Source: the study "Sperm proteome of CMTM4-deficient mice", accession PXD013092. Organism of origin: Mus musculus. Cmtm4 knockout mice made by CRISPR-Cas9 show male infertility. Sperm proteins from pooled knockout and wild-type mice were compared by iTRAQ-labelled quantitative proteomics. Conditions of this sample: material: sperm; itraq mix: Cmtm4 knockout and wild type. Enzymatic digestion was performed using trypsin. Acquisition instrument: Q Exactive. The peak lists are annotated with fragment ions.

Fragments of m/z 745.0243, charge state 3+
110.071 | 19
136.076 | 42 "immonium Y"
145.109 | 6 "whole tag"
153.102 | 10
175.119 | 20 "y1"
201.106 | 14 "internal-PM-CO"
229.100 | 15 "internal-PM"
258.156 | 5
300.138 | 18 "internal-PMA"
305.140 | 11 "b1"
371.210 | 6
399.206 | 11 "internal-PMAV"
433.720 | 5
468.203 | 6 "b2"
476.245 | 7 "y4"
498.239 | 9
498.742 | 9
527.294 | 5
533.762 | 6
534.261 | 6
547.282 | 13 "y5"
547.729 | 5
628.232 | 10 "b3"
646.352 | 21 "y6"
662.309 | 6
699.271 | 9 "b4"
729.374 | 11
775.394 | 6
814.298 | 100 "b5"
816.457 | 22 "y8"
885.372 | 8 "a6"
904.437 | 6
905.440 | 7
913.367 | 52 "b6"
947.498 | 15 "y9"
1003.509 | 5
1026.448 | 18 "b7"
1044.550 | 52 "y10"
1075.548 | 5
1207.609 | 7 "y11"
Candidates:
#1 (itraq4)-C(cam)YC(cam)ADVIYPMAVVATAER (0.99)
Molecular formula: C94[13C]3H153N24[15N]O29S3
Monoisotopic mass: 2232.0499 Da
Matched intensity: 79%
Bond coverage: 14 of 17
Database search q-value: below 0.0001